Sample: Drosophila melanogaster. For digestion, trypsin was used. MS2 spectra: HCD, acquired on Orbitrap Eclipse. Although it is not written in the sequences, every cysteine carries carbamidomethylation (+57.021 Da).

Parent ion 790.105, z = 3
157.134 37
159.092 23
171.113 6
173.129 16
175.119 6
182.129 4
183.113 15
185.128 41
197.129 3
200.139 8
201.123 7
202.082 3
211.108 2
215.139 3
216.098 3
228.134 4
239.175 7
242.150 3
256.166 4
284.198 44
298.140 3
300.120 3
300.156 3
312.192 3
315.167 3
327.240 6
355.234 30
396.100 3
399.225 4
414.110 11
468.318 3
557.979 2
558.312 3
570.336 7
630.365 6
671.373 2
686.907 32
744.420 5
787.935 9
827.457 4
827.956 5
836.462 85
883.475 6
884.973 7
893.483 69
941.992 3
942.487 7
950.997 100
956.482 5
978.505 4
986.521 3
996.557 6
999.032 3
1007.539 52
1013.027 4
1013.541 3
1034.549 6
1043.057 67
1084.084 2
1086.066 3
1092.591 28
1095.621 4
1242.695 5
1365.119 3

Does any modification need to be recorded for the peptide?
No modification to report.

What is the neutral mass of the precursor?
Take the m/z, subtract 1.00728, multiply what remains by 3, and you get 2367.293 Da.

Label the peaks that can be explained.
- y1 +R, 175.119
- y5, 570.336
- y11++, 630.365
- y12++ +I, 686.907
- y13++ +D, 744.420
- y14++ +S, 787.935
- y15++ +P, 836.462
- y16++ +N, 893.483
- y17++ +D, 950.997
- y18++ +I, 1007.539
- y19++ +A, 1043.057
- y20++ +V, 1092.591
- b2 +AI, 185.128
- b3 +V, 284.198
- b4 +A, 355.234
- b5 +I, 468.318
- y8-NH3, 883.475
- y9-NH3, 996.557
- y10-NH3, 1095.621
- y11-NH3, 1242.695
- y15-H2O++, 827.457
- y15-NH3++, 827.956
- y16-NH3++, 884.973
- y17-H2O++, 941.992
- y17-NH3++, 942.487
- y18-NH3++, 999.032
- y19-NH3++, 1034.549
- y20-NH3++, 1084.084
- a2, 157.134
- a4, 327.240
- VA internal, 171.113
- IS-CO internal, 173.129
- IS-H2O internal, 183.113
- IS internal, 201.123
- PSD internal, 300.120
- AID internal, 300.156
- VAID internal, 399.225

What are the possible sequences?
AIVAIDNPSDIFVISSRPIGQR - 0.99

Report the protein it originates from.
Small ribosomal subunit protein uS2 (sta, P38979), residues 64 to 85; number of other genes with the same peptide: 1.

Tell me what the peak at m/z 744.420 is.
At m/z 744.420 the ion is y13++, which denotes the last 13 residues (DIFVISSRPIGQR), charge 2+.